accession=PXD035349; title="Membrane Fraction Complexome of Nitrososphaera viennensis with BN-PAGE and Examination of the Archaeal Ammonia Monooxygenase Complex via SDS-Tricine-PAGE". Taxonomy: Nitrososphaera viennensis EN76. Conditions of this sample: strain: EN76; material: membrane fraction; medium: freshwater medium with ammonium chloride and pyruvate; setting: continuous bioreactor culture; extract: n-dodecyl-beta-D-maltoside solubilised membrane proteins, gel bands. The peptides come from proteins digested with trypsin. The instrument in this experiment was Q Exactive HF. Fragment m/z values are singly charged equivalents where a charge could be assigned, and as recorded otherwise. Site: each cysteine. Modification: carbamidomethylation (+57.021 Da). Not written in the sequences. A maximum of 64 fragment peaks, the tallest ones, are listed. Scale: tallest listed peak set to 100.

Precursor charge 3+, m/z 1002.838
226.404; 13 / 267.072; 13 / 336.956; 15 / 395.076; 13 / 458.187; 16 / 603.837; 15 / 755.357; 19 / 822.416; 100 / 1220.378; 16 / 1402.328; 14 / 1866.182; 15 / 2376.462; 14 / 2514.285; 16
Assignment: VILTVTDPSADSNPGSTDTITVPAFQMTK
Confidence: uncertain, 60%
Precursor neutral mass: 3005.492 Da
Marked peaks: 458.19 PSADS internal, 822.42 y7